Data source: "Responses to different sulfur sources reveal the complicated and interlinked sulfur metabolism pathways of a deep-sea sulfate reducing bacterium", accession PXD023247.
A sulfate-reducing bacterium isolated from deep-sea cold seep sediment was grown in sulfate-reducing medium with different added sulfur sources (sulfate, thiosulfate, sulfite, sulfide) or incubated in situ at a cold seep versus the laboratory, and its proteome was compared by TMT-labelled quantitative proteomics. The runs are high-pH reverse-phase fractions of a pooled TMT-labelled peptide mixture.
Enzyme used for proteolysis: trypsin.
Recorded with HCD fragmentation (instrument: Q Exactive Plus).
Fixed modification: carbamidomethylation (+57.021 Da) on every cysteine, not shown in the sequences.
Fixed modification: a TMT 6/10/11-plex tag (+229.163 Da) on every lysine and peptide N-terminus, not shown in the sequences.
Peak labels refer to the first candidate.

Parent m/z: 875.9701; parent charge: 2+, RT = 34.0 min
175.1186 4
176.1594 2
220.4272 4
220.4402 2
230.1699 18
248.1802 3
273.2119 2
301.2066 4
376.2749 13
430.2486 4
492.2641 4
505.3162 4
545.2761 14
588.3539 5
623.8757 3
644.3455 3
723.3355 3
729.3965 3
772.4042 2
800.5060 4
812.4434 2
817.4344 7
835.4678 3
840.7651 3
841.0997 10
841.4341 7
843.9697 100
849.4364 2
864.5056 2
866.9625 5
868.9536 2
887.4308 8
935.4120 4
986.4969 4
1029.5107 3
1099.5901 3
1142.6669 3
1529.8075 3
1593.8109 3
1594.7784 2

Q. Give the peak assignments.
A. 376.2749 y1 +K, 505.3162 y2 +E, 864.5056 y5 +VIM[Oxidation], 301.2066 b1 +A, 430.2486 b2 +E, 545.2761 b3 +D, 644.3455 b4 +V, 772.4042 b5 +Q, 887.4308 b6 +D, 986.4969 b7 +V, 1099.5901 b8 +I, 588.3539 y3-CH4SO, 800.5060 y5-CH4SO, 1142.6669 y8-CH4SO, 273.2119 a1, 843.9697 prec-CH4SO(2+), 866.9625 prec-H2O(2+), 230.1699 tag ion

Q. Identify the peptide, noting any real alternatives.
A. AEDVQDVIM[Oxidation]EK
Confidence in the match: almost certain
Not ruled out: none close

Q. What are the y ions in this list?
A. y1, y2 and y5.